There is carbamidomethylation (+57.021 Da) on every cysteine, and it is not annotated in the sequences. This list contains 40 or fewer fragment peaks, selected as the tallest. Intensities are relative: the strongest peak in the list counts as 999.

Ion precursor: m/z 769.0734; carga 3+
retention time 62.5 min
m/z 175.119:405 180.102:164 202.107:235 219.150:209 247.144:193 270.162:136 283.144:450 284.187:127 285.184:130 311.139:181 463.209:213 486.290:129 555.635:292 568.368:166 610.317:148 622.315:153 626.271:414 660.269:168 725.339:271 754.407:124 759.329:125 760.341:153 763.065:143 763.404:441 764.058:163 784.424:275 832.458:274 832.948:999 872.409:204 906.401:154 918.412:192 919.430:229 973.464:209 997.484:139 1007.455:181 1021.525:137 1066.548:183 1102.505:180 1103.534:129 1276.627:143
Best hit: VFLENVIRDSVTYTEHARR (90%)
PTMs: none | Elemental formula: C101H161N31O31 | Calculated monoisotopic mass: 2304.1975 Da | Mass error: +0.4 ppm | Share of listed intensity explained: 22% | Bond coverage: 5 of 18 | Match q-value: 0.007 | Order not shown by the fragments: V1-F2, L3-R8, S10-E15, H16-R18
Peak assignments: 175.119 y(1), 270.162 y(4) 2+, 610.317 y(10) 2+, 247.144 b(2), 486.290 b(8) 2+, 1021.525 y(17)-NH3 2+, 219.150 a(2), 763.065 p-H2O 3+, 763.404 p-NH3 3+

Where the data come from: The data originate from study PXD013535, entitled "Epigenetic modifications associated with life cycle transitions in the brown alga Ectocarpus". Sample species: Ectocarpus siliculosus. Conditions of this sample: strain: Ec32; material: histones from isolated nuclei; extract: acid-extracted histones, SDS-PAGE gel band, protease digest. Protease used: trypsin. Tandem mass spectra were obtained on Q Exactive HF-X by means of HCD fragmentation.